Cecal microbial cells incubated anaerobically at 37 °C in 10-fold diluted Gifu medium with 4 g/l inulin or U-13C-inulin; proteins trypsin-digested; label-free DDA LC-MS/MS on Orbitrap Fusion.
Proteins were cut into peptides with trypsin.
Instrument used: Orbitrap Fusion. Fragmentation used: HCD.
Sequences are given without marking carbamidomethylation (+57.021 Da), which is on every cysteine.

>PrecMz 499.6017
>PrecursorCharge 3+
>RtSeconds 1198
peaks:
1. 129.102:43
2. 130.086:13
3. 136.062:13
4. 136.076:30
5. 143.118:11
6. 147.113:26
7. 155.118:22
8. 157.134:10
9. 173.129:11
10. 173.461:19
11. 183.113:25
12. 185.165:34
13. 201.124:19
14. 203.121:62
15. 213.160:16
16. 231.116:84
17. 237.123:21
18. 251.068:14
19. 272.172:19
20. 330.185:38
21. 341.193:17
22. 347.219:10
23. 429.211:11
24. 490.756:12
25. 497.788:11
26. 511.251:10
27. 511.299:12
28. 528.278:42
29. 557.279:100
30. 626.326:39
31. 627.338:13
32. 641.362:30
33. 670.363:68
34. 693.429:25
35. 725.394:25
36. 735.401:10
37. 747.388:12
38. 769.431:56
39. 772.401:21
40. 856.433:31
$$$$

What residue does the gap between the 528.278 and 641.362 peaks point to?
The spacing of 113.084 matches leucine or isoleucine (L/I), whose residue mass is 113.084.

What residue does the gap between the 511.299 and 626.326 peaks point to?
That is a gap of 115.027, so it matches aspartate (D) (residue mass 115.027).

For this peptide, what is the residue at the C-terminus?
K (lysine).

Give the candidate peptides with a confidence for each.
  KGDQVIMVDGLHGK [99%]

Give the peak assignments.
- 129.102: y(1)-H2O
- 130.086: y(1)-NH3
- 147.113: y(1)
- 341.193: y(3)
- 429.211: b(4)
- 511.251: b(5)-NH3
- 511.299: y(5)
- 528.278: b(5)
- 626.326: y(6)
- 641.362: b(6)
- 725.394: y(7)
- 772.401: b(7)
- 856.433: y(8)

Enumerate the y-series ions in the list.
y1, y3, y5, y6, y7 and y8.

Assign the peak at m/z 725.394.
Peak at m/z 725.394, assigned y(7): the last 7 residues (VDGLHGK), charge 1+.